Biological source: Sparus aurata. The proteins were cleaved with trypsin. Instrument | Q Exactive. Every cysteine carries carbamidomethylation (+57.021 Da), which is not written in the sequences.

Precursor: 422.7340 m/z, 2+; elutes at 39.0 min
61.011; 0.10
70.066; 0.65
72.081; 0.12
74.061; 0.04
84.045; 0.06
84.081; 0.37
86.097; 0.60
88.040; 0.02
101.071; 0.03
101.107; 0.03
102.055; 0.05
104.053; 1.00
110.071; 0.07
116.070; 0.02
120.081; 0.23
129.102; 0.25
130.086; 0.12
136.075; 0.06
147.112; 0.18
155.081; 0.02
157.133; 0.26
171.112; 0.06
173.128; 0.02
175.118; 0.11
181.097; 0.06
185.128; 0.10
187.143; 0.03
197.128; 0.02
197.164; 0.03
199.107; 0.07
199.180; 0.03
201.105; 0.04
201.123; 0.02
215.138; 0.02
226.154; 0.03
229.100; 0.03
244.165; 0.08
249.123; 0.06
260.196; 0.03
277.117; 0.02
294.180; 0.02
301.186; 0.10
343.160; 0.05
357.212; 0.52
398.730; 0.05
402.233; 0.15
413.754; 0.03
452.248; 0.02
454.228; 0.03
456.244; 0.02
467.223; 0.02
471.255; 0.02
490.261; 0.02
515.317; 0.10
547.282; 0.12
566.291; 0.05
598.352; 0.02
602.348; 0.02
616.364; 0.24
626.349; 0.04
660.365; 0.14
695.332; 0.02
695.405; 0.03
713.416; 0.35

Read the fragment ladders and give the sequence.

For precursor m/z 422.7340 and charge 2+: neutral mass 843.453 Da.

y ladder, read from the C-terminal end, beginning with water plus a proton (19.018):
y1 147.112: +128.094 = K
y2 244.165: +97.053 = P
y3 301.186: +57.021 = G
y4 402.233: +101.047 = T
y5 515.317: +113.084 = L/I
y6 616.364: +101.047 = T
y7 713.416: +97.052 = P
From: last y ion; to: whole peptide (MH+); difference: 131.04 = M

The match is the peptide MPTITGPK. Its calculated mass is 843.452 Da. The masses do not tell L from I, so that choice is not read from the ladders.

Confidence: 99%
Matched peaks: 147.112 = y1, 244.165 = y2, 301.186 = y3, 402.233 = y4, 515.317 = y5, 616.364 = y6, 713.416 = y7, 357.212 = y7^2, 229.100 = b2, 129.102 = y1-H2O, 130.086 = y1-NH3, 226.154 = y2-H2O, 598.352 = y6-H2O, 695.405 = y7-H2O, 201.105 = a2, 155.081 = internal GP, 171.112 = internal PT-CO, 181.097 = internal PT-H2O, 187.143 = internal TI-CO, 197.128 = internal TI-H2O, 199.107 = internal PT, 215.138 = internal TI, 70.066 = P immonium, 74.061 = T immonium, 84.081 = K-NH3 immonium, 86.097 = L/I immonium, 101.107 = K immonium, 104.053 = M immonium